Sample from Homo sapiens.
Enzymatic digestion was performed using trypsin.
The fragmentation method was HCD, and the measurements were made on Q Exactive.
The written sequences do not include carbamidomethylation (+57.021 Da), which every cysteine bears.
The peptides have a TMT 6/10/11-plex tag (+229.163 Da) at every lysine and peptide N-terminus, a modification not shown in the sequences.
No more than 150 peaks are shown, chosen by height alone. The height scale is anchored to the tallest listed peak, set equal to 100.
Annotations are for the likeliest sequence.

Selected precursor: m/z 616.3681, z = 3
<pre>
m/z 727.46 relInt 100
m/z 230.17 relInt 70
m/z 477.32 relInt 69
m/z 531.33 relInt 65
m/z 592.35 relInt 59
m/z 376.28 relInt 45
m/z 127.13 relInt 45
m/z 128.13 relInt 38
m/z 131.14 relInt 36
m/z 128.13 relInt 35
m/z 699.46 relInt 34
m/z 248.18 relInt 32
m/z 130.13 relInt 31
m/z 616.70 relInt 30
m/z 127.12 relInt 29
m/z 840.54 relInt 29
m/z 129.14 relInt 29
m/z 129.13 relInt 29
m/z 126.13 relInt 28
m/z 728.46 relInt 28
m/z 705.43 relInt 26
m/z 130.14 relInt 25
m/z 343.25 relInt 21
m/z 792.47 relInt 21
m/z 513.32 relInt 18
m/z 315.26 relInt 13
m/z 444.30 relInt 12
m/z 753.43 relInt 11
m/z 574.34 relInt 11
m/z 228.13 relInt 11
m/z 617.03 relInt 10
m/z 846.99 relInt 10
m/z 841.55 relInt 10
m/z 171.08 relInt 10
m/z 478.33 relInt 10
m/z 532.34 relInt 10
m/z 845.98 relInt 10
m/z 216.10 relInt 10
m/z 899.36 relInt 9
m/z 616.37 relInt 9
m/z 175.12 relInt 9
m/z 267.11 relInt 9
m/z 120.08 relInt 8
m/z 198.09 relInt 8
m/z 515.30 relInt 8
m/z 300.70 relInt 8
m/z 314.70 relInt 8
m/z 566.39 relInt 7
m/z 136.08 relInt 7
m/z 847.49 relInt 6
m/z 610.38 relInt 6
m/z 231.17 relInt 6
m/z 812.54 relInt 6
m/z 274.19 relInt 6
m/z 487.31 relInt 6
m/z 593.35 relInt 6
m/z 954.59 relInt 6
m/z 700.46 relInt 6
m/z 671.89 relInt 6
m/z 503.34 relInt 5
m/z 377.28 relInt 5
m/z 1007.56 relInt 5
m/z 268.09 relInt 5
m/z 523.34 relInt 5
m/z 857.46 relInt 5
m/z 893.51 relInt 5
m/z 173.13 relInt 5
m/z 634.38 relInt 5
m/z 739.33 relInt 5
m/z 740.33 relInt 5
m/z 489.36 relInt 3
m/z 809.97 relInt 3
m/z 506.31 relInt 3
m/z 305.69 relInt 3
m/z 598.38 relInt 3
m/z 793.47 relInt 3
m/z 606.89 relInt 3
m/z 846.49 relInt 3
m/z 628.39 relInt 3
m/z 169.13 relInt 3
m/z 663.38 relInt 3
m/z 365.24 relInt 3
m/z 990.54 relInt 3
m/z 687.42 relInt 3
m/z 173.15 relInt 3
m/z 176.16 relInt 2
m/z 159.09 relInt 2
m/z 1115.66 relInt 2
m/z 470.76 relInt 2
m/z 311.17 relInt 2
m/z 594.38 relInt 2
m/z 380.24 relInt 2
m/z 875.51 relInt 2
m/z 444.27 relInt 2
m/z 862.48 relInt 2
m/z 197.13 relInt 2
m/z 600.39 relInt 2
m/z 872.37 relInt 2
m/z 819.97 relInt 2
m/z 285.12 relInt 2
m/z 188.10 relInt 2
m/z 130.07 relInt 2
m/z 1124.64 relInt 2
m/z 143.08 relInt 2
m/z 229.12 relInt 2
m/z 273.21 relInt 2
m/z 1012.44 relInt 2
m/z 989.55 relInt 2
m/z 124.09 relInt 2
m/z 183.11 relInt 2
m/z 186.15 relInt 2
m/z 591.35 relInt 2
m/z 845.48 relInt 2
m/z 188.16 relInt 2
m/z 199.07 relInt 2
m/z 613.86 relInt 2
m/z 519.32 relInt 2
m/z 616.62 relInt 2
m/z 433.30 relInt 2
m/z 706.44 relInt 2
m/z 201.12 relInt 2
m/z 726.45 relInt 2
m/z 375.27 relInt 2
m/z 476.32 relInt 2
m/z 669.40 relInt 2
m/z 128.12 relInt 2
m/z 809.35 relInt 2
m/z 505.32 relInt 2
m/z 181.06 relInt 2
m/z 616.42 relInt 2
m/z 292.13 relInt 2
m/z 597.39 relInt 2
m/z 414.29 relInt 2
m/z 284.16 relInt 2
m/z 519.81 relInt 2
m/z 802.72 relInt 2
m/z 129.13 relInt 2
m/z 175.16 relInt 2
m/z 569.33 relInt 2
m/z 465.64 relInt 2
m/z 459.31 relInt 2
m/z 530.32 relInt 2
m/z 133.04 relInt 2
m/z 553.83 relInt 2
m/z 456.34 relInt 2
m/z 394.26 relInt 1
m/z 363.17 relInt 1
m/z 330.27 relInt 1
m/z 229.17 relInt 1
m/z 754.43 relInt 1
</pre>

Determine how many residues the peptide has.
The peptide has 13 residues.

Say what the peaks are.
727.46 b5, 230.17 intact tag, 477.32 y2, 531.33 b3, 592.35 y3, 376.28 y1, 127.13 tag reporter, 128.13 tag reporter, 131.14 tag reporter, 128.13 tag reporter, 699.46 a5, 130.13 tag reporter, 127.12 tag reporter, 840.54 b6, 129.14 tag reporter, 129.13 tag reporter, 126.13 tag reporter, 728.46 b5+i, 705.43 y4, 130.14 tag reporter, 343.25 b1, 792.47 y5, 513.32 b3-H2O, 315.26 a1, 444.30 b2, 574.34 y3-H2O, 228.13 int(IN), 841.55 b6+i, 478.33 y2+i, 532.34 b3+i, 216.10 int(NT), 616.37 precursor^3, 198.09 int(NT-H2O), 231.17 intact tag+i, 812.54 a6, 593.35 y3+i, 954.59 b7, 700.46 a5+i, 503.34 a3, 377.28 y1+i, 1007.56 y7, 893.51 y6, 173.13 int(SL-CO), 793.47 y5+i, 628.39 b4, 169.13 int(PV-CO), 990.54 y7-NH3, 687.42 y4-H2O, 875.51 y6-H2O, 197.13 int(PV), 600.39 a4, 188.10 int(NT-CO), 229.12 int(LD), 989.55 y7-H2O, 183.11 int(SL-H2O), 706.44 y4+i, 201.12 int(SL), 128.12 tag reporter, 284.16 int(SPV), 129.13 tag reporter, 459.31 y2-H2O

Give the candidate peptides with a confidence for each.
LTSPVINTSLDTK 99%

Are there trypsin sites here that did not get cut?
The peptide contains none.

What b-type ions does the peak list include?
b1, b2, b3, b4, b5, b6 and b7.

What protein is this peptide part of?
Ankyrin repeat domain-containing protein 13A (ANKRD13A, Q8IZ07), residues 227 to 239.

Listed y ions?
y1, y2, y3, y4, y5, y6 and y7.